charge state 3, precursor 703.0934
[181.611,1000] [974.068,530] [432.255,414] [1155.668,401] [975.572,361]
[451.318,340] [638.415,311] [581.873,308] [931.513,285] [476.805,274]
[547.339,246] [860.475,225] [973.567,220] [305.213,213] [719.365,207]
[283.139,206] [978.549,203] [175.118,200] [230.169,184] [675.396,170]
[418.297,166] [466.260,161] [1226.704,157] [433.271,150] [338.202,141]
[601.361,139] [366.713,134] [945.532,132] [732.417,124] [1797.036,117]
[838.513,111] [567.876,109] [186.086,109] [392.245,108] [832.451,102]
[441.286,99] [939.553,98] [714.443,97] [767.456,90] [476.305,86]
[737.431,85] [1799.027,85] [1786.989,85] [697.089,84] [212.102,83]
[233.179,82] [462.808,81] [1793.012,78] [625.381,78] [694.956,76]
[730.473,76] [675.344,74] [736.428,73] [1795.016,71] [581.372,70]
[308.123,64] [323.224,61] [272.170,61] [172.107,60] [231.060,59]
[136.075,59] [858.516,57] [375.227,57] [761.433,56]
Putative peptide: (tmtpro)-SGK(tmtpro)APILIATDVASR (confident)
Mods: a TMTpro tag on the N-terminus and a TMTpro tag on K3
Theoretical neutral mass: 2106.2658 Da
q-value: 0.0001
Source protein: Probable ATP-dependent RNA helicase DDX17 (DDX17, Q92841)
Residues: 466-480
Measured neutral mass: 2106.258 Da
Order not shown by the fragments: G2-K3, P5-I6, T10-D11, V12-S14
Labelled peaks: 175.118 [y1]; 305.213 [tag ion]; 392.245 [b1]; 432.255 [y4]; 441.286 [b3^2]; 476.805 [b4^2]; 581.873 [b6^2]; 638.415 [b7^2]; 694.956 [b8^2]; 697.089 [prec-18^3]; 719.365 [y7]; 730.473 [b9^2]; 832.451 [y8]; 838.513 [b11^2]; 858.516 [y14^2]; 945.532 [y9]; 1155.668 [y11]; 1226.704 [y12]

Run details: Taxon: Homo sapiens. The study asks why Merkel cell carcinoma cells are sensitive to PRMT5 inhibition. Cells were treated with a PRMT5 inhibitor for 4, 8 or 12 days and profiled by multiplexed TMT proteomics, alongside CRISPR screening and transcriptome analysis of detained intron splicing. Protease used: trypsin. Instrument: Orbitrap Eclipse; fragmentation: HCD.